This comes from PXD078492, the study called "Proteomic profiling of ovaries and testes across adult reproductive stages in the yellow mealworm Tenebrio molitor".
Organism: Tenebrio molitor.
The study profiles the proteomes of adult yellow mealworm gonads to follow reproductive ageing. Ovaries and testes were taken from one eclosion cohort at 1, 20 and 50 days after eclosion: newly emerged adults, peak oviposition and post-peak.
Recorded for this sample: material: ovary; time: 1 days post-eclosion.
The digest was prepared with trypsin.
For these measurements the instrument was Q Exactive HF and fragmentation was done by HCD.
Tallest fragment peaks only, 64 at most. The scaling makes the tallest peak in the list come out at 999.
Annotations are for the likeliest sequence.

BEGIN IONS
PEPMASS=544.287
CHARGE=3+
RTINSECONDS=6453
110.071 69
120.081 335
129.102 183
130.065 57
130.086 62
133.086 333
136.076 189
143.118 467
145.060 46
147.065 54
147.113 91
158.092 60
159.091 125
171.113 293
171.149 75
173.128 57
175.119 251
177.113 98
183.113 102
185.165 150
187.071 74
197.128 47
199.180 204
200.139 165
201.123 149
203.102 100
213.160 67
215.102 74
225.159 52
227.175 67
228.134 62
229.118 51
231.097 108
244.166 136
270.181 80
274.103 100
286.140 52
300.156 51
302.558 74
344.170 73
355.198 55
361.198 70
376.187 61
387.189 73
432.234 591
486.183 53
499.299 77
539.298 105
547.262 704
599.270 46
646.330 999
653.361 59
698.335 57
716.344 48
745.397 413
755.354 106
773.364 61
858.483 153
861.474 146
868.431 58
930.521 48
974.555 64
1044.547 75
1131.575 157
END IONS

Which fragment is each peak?
175.119: y1 +R | 361.198: y2 +W | 432.234: y3 +A | 547.262: y4 +D | 646.330: y5 +V | 745.397: y6 +V | 858.483: y7 +L | 1044.547: y9 +GE | 1131.575: y10 +S | 171.113: b2 +GL | 270.181: b3 +V | 773.364: b8 | 158.092: y1-17 | 344.170: y2-17 | 755.354: b8-18 | 143.118: a2 | 145.060: int(SG) | 173.128: int(VT-28) | 183.113: int(VT-18) | 185.165: int(LV-28) | 187.071: int(GE) | 201.123: int(VT) | 203.102: int(TE-28) | 213.160: int(LV) | 215.102: int(VD) | 231.097: int(TE) | 274.103: int(ESG) | 286.140: int(VDA) | 300.156: int(GEL) | 387.189: int(SGEL) | 159.091: W immonium

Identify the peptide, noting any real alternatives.
GLVTESGELVVDAWR, probability 0.99

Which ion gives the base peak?
At m/z 646.330: y5, corresponding to the last 5 residues (VDAWR), charge 1+.

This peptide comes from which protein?
Uncharacterized protein (GEV33_012749, A0A8J6H982), residues 301 to 315.

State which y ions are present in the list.
y1, y2, y3, y4, y5, y6, y7, y9 and y10.